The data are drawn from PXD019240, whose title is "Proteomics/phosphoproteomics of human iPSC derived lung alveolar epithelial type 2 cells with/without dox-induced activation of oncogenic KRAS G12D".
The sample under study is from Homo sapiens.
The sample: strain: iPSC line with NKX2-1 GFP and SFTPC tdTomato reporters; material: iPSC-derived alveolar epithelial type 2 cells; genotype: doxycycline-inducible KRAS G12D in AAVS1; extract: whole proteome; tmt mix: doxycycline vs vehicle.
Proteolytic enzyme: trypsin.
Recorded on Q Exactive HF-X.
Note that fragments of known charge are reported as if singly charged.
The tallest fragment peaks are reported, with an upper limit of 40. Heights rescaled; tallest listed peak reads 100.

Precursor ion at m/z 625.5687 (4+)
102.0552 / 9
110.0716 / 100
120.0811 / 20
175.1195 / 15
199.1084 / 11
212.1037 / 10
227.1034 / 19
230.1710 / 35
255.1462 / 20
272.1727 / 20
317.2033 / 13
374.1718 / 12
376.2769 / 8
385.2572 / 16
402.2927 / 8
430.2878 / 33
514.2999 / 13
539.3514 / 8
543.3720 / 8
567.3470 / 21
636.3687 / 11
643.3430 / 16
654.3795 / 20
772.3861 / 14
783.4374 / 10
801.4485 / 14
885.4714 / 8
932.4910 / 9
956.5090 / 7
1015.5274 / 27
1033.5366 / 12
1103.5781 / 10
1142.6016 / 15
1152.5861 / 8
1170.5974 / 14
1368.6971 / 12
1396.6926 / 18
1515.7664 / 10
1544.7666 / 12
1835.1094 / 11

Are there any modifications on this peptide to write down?
Yes: a TMT 6/10/11-plex tag on the N-terminus.

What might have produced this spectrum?
[TMT6plex]-SIHSFMTHPEFAIEEELPR (0.99)

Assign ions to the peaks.
175.1195: y1
272.1727: y2
385.2572: y3
514.2999: y4
643.3430: y5
772.3861: y6
885.4714: y7
956.5090: y8
1103.5781: y9
317.2033: b1
430.2878: b2
567.3470: b3
654.3795: b4
801.4485: b5
932.4910: b6
1033.5366: b7
1170.5974: b8
1396.6926: b10
255.1462: y2-NH3
636.3687: b4-H2O
783.4374: b5-H2O
1015.5274: b7-H2O
1152.5861: b8-H2O
402.2927: a2
539.3514: a3
1142.6016: a8
1368.6971: a10
199.1084: internal PE-CO
227.1034: internal PE
374.1718: internal PEF
102.0552: imm E
110.0716: imm H
120.0811: imm F
230.1710: tag ion